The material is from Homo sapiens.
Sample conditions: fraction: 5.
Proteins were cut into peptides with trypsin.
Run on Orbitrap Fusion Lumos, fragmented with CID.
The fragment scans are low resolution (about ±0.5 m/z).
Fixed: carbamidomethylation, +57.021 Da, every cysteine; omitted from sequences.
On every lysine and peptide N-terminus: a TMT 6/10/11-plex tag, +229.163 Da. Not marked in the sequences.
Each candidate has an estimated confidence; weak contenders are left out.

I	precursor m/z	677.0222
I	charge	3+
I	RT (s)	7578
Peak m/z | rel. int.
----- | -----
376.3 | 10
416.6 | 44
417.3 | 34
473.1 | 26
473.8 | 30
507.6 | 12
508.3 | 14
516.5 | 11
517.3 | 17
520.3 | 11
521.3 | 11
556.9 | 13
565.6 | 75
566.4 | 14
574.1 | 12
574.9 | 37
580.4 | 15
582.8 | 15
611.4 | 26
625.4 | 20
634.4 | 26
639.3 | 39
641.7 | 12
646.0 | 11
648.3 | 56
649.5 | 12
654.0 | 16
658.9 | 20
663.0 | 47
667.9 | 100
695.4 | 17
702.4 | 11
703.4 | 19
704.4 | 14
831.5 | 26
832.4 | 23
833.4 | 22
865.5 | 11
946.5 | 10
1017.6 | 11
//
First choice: IPDYLWM[Oxidation]GLDGM[Oxidation]K
Confidence: 90%
PTMs: oxidation on M7 and oxidation on M12; Chemical formula: C87[13C]8H147N17[15N]2O25S2; Precursor mass error: -0.9 ppm; Matched intensity: 26%; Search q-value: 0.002
Peak labels:
mz,ion
376.3,y1
580.4,y3
582.8,b7^2+
611.4,b8^2+
658.9,b9-18^2+
667.9,b9^2+
695.4,y4
831.5,b5
865.5,y6
1017.6,b6